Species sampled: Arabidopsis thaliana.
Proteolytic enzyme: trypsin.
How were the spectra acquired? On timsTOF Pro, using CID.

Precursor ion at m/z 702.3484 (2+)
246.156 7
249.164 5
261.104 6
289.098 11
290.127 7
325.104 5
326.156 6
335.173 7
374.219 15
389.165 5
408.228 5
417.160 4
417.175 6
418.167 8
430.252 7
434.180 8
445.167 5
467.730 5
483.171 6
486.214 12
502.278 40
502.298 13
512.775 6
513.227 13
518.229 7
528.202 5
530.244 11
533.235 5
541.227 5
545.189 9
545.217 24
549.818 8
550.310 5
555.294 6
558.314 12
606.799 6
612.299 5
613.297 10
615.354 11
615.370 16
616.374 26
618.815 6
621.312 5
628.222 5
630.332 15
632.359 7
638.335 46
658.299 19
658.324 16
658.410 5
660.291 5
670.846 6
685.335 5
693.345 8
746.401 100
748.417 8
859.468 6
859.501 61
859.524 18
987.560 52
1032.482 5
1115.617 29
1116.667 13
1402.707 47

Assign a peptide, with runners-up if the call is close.
(cam)-AC(cam)QQLMLQQAR (good)

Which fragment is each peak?
246.156 y2
261.104 a2
289.098 b2
374.219 y3
389.165 a3
417.160 b3
430.252 y7++
502.278 y4
530.244 internal C(cam)QQL
545.217 b4
558.314 y9++
615.354 y5
638.335 y10++
658.299 b5
693.345 precursor-H2O++
746.401 y6
859.468 y7
987.560 y8
1115.617 y9

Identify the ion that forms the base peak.
At m/z 746.401 the ion is y6, which denotes the last 6 residues (MLQQAR), charge 1+.

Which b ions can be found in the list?
b2, b3, b4 and b5.

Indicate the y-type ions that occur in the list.
y2, y3, y4, y5, y6, y7, y8, y9 and y10.

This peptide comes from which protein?
2S seed storage protein 1 (AT2S1, P15457), residues 58 to 68.